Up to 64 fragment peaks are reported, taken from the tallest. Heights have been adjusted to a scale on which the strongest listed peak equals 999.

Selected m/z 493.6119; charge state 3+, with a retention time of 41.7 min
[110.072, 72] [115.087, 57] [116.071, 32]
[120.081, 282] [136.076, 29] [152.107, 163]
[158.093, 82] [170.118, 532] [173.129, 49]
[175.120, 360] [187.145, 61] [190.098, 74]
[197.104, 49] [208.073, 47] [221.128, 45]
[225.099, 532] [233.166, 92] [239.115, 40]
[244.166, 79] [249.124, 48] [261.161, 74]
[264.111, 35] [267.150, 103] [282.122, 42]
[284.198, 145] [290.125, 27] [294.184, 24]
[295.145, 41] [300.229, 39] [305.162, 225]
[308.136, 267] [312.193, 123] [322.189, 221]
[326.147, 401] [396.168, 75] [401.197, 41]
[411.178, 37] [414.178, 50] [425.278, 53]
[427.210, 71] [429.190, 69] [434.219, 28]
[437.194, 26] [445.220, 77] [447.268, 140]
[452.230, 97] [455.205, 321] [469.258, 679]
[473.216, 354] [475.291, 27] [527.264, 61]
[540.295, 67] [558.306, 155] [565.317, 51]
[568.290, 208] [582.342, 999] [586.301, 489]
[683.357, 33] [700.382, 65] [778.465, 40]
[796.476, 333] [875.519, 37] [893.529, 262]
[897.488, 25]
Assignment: SHTFLPK[hydroxyisobutyryl]LFFR (confidence 90%)
Modified residues: hydroxyisobutyrylation on K7
Chemical formula: C73H107N17O16
Calculated mass: 1477.8082 Da
Mass error: +3.8 ppm
Protein match: 2',3'-cyclic-nucleotide 3'-phosphodiesterase (Cnp, P16330)
Protein positions: 9-19
Protein's organism: Mus musculus
Observed mass: 1477.814 Da
Stretches of unproven order: S1-H2
Fragment ions:
110.072: H immonium
120.081: F immonium
158.093: y(1)-NH3
175.120: y(1)
197.104: a(2)
221.128: internal-TF-CO
225.099: b(2)
233.166: internal-FL-CO
239.115: internal-HT
249.124: internal-TF
261.161: internal-FL
267.150: internal-FF-CO
284.198: internal-PK[hydroxyisobutyryl]-CO
295.145: internal-FF
305.162: y(2)-NH3
308.136: b(3)-H2O
312.193: internal-PK[hydroxyisobutyryl]
322.189: y(2)
326.147: b(3)
425.278: internal-LPK[hydroxyisobutyryl]
445.220: a(4)
447.268: y(6) 2+
452.230: y(3)-NH3
455.205: b(4)-H2O
469.258: y(3)
473.216: b(4)
475.291: internal-K[hydroxyisobutyryl]LF
558.306: a(5)
565.317: y(4)-NH3
568.290: b(5)-H2O
582.342: y(4)
586.301: b(5)
683.357: b(6)
796.476: y(5)
893.529: y(6)
897.488: b(7)

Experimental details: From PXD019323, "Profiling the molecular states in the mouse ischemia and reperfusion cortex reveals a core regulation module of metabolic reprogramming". In terms of species, the sample is from Mus musculus. Enzymatic digestion was performed using trypsin. Tandem mass spectra were obtained on Q Exactive Plus by means of HCD fragmentation.